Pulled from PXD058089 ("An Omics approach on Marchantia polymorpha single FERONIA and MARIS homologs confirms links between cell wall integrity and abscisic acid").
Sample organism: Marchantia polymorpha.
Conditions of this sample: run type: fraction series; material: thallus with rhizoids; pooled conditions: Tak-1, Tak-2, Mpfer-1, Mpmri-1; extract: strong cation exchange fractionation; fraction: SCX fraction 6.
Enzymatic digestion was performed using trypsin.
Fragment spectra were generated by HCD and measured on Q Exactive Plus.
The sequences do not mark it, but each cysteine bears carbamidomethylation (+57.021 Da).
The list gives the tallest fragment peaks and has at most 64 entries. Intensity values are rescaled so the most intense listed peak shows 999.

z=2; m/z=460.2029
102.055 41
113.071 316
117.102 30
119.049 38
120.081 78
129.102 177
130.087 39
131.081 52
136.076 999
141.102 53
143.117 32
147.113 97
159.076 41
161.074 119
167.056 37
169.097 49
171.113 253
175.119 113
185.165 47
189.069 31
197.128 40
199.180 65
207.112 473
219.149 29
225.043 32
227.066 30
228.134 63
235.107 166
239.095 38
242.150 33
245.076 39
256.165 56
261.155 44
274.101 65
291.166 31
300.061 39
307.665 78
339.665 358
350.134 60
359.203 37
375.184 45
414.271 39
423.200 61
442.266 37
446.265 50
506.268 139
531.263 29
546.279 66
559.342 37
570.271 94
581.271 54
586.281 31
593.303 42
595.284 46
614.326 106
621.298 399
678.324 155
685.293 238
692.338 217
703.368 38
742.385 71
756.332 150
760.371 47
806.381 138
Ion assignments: 175.119 y1, 423.200 y3, 570.271 y4, 685.293 y5, 756.332 y6, 235.107 b2, 350.134 b3, 359.203 y3-CH4SO, 506.268 y4-CH4SO, 621.298 y5-CH4SO, 692.338 y6-CH4SO, 207.112 a2, 120.081 imm F, 136.076 imm Y
ID: YADFTM[Oxidation]R
Estimated confidence: 99%
Close rivals: n/a
Mods: oxidation on M6 | Precursor mass error: +0.8 ppm | Protein match: GYF domain-containing protein (AXG93_1231s1160, A0A176VRI1)
Further peaks fit a co-eluting peptide: IGAPAM[Oxidation]TSR, 2+, precursor 460.24. Ions: 171.113 b2, 242.150 b3, 581.271 y5, 678.324 y6, 806.381 y8